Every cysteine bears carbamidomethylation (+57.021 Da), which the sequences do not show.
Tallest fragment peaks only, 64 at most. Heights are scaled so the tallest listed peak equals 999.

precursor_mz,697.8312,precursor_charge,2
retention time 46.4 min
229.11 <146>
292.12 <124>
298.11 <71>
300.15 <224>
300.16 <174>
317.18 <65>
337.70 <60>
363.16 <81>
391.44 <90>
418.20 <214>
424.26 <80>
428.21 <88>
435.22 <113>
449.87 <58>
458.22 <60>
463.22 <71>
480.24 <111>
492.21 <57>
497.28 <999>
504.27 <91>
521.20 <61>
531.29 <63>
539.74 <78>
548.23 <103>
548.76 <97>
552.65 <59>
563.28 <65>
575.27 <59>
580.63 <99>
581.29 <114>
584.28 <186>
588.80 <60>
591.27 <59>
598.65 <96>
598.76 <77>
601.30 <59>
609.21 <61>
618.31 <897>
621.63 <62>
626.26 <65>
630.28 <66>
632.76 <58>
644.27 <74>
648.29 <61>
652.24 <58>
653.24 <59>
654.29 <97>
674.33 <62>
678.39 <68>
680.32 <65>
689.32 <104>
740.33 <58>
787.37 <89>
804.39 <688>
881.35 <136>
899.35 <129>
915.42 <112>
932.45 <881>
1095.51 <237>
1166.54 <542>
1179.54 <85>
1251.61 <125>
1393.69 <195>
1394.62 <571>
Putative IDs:
* VEAYQWSINER: 0.99
Mods: none
Calculated monoisotopic mass: 1393.6626 Da
Share of listed intensity explained: 47%
Protein: Phospholipase A-2-activating protein (PLAA, A7Z055)
Position in protein: 362-372
Observed mass: 1393.648 Da
Order not shown by the fragments: N9-R11
Fragment assignments:
618.31	y5
932.45	y7
804.39	y6
1166.54	y9
1095.51	y8
418.20	y3
300.16	b3
435.22	a4
915.42	y7-NH3
689.32	prec-NH3++
787.37	y6-NH3
363.16	internal-AYQ
539.74	y8-NH3++
463.22	b4
563.28	a5
531.29	y4
648.29	y10++
458.22	y7-NH3++
575.27	y9-NH3++
591.27	b5
601.30	y5-NH3

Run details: The sample comes from Bos taurus. The enzyme used for digestion was trypsin. Analysis was carried out on timsTOF Pro.